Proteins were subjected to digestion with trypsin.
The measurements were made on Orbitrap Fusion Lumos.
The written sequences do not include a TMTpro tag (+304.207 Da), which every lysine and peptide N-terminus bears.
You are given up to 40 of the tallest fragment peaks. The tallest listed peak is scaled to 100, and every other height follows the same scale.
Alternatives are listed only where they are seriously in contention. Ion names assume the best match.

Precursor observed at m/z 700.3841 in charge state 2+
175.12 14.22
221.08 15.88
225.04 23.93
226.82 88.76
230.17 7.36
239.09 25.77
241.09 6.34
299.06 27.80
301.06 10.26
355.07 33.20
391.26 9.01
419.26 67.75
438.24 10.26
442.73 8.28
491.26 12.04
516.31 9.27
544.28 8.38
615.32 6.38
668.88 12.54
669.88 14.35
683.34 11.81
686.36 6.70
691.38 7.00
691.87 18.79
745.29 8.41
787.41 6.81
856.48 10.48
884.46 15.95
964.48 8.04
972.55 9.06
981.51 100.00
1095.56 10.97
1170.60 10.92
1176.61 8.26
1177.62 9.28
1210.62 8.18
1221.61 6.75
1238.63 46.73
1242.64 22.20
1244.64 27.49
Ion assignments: 981.51 y10, 419.26 b1, 691.87 prec-17^2+, 884.46 y9, 175.12 y1, 491.26 y10^2+, 856.48 b6, 438.24 internal-PPTAA, 516.31 b2, 391.26 a1, 544.28 y5, 442.73 y9^2+, 964.48 y10-17, 691.38 prec-18^2+, 787.41 y8, 686.36 y7, 615.32 y6
Match: NPPTAAPGNTR - confident
Modifications: only the fixed ones
Elemental formula: C53[13C]7H99N17[15N]2O19
Cleavages seen: 7 of 10
Protein: Fimbrial protein pilA (pilA, Q6MNG6)
Protein positions: 105-115
Species: Bdellovibrio bacteriovorus
Precursor neutral mass: 1398.754 Da
Specificity: one end was not made by the enzyme